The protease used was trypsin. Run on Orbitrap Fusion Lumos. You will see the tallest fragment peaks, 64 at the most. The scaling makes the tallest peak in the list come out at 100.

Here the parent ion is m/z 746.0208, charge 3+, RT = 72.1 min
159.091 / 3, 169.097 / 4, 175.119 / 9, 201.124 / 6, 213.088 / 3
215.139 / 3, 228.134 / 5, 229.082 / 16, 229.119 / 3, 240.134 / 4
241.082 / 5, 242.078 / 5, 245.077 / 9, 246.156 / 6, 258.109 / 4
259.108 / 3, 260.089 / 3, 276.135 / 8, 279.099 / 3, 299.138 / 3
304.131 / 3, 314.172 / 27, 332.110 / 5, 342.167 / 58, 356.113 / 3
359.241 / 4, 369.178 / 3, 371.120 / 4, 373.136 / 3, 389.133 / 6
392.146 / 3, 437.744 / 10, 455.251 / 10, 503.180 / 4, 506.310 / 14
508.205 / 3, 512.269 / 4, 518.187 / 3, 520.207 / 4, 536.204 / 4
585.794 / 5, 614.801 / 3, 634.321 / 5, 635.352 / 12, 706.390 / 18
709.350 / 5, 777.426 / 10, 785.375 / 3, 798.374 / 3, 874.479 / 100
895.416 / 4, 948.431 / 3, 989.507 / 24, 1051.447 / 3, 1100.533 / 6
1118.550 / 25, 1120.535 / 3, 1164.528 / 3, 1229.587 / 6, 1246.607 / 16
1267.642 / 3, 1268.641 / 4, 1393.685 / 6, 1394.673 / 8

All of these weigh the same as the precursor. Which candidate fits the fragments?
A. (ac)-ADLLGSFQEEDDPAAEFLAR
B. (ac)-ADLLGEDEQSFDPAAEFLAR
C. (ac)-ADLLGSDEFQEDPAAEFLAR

C = (ac)-ADLLGSDEFQEDPAAEFLAR. b and y ions matched: 14 for A, 15 for B and 17 for C.

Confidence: near certain, 99%
Peaks accounted for:
mz,ion
874.479,y8
342.167,b3
314.172,a3
1118.550,y10
989.507,y9
706.390,y6
229.082,b2
1246.607,y11
506.310,y4
635.352,y5
437.744,y8²⁺
777.426,y7
455.251,b4
245.077,int. DE
175.119,y1
276.135,int. FQ
1229.587,y11-NH3
201.124,int. DL-CO
1100.533,y10-H2O
1393.685,y12
246.156,y2
389.133,int. GSDE
332.110,int. SDE
242.078,int. GSD-H2O
520.207,int. DEFQ
359.241,y3
258.109,int. QE
512.269,b5
169.097,int. PA
240.134,int. PAA
373.136,int. QED
614.801,y11-H2O²⁺
369.178,int. PAAE
260.089,int. GSD
392.146,int. DEF
213.088,int. DP
229.119,int. DL